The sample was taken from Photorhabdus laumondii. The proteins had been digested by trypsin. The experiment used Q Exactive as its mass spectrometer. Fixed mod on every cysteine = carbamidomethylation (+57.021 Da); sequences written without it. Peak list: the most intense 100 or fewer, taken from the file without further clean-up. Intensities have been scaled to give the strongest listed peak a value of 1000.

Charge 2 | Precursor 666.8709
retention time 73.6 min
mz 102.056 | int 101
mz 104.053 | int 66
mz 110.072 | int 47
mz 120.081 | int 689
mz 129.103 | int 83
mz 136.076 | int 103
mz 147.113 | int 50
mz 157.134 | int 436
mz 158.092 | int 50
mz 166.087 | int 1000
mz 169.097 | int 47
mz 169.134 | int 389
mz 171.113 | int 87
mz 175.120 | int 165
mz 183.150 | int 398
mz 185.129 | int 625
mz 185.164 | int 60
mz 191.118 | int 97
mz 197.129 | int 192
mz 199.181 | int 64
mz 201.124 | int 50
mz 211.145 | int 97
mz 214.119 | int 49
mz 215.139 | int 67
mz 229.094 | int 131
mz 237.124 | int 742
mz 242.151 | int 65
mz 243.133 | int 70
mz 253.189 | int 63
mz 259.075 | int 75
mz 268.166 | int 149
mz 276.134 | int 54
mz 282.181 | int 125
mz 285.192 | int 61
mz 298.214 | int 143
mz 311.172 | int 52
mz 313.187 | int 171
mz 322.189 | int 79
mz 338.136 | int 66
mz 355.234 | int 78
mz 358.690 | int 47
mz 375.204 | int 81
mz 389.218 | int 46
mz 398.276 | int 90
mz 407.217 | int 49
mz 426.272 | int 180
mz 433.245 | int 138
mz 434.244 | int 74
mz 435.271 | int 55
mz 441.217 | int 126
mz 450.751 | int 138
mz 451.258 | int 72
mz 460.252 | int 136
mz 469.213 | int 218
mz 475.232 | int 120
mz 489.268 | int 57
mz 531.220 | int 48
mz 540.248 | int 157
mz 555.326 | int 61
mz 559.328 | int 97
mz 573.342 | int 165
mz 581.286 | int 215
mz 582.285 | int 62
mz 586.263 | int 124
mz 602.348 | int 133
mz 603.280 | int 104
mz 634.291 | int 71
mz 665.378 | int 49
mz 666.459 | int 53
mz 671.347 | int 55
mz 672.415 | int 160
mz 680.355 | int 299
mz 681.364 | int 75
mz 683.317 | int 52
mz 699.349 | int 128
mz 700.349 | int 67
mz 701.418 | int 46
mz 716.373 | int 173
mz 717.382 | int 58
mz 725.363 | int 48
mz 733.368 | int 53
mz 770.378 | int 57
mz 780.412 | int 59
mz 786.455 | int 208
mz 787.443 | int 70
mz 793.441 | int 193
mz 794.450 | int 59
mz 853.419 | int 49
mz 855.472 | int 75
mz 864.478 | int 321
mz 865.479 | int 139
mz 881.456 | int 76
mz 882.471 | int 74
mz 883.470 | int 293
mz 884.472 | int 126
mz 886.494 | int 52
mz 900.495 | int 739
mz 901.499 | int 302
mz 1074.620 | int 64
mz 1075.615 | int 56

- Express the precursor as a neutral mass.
  The m/z less the proton mass (1.00728), all multiplied by 2, is 1331.727 Da.

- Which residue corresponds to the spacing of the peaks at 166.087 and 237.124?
  The observed gap, 71.037, agrees with the residue mass of alanine (A), 71.037.

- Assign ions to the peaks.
  166.09 y1 | 237.12 y2 | 433.25 y4 | 185.13 b2 | 298.21 b3 | 355.23 b4 | 426.27 b5 | 573.34 b6 | 672.42 b7 | 786.46 b8 | 900.50 b9 | 555.33 b6-H2O | 883.47 b9-NH3 | 157.13 a2 | 398.28 a5 | 169.13 int. PV-CO | 171.11 int. IG | 197.13 int. PV | 214.12 int. VN | 229.09 int. NN | 242.15 int. IGA | 268.17 int. PVA | 276.13 int. GAF | 311.17 int. NPV | 375.20 int. GAFV | 389.22 int. IGAF | 475.23 int. FVNN | 120.08 immonium F | 434.24 y4 isotope | 884.47 b9-NH3 isotope | 901.50 b9 isotope

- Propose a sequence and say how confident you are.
  ALIGAFVNNPVAF
Chance of being right: 99%